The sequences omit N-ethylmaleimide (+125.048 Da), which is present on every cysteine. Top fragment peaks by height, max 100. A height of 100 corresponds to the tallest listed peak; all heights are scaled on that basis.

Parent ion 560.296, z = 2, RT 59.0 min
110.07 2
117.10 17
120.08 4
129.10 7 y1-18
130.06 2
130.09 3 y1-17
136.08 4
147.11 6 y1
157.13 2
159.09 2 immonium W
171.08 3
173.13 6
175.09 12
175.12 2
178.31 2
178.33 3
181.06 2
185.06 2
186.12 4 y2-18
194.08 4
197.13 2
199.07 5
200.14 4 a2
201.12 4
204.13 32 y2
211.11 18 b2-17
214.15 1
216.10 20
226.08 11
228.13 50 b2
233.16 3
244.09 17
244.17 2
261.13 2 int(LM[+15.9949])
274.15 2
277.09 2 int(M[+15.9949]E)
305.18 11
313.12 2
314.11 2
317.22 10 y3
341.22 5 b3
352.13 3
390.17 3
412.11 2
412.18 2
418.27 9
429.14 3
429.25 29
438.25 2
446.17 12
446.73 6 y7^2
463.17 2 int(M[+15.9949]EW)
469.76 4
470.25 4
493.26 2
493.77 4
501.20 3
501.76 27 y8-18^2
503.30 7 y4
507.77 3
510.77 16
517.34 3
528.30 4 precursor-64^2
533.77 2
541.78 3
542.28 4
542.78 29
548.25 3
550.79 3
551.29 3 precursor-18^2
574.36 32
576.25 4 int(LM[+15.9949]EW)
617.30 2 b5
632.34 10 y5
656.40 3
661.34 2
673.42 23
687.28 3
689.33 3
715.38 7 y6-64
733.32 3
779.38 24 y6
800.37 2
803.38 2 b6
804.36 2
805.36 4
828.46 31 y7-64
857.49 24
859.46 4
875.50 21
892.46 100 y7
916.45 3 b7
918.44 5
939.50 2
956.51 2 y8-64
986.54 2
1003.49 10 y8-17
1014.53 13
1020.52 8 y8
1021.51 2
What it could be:
1. VQLM[+15.9949]EWLGK (0.99)
PTMs: oxidation on M4
Elemental formula: C51H82N12O14S
Monoisotopic mass: 1118.5794 Da
Matched intensity: 47%
Bonds covered: 8 of 8
Neutral mass: 1118.577 Da
Residues whose order the peaks leave open: none

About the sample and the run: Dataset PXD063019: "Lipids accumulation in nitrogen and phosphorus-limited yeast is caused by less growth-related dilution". Organisms in this study: Yarrowia lipolytica and Rhodotorula toruloides. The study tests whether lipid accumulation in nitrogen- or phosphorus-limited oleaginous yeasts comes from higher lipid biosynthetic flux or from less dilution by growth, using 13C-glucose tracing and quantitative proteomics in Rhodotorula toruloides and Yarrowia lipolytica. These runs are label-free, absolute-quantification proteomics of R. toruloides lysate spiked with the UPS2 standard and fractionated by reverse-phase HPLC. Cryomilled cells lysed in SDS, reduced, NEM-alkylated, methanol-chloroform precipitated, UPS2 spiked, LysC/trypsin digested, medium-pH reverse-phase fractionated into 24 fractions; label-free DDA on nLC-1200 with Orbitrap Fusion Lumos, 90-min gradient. Sample conditions: strain: IFO0880; material: cells; method: label-free data-dependent acquisition, Orbitrap Fusion Lumos. Protease for the digest: trypsin. Ions fragmented via HCD.